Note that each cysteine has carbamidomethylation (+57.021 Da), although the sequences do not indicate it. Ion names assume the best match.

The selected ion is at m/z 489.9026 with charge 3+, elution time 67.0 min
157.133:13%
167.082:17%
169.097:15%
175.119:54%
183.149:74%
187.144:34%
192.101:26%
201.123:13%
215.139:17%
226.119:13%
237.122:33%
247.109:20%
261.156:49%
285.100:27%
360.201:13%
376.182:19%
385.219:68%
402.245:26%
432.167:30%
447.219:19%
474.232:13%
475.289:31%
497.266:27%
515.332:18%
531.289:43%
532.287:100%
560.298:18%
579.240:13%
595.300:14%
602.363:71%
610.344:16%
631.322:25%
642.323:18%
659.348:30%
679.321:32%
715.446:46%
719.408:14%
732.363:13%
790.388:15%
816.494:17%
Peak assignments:
y2 261.156
y4 475.289
b2 285.100
b3 432.167
b4 579.240
Best candidate: M(ox)HFFEGDITINK
Confidence: fairly confident
Molecular formula: C66H98N16O20S
Precursor mass error: -0.3 ppm
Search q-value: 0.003
Measured neutral mass: 1466.686 Da

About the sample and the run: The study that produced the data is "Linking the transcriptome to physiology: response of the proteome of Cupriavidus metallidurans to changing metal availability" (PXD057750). The sample was sourced from Cupriavidus metallidurans CH34. Peptides were produced with trypsin as the protease. Setup: Orbitrap Exploris 480, HCD.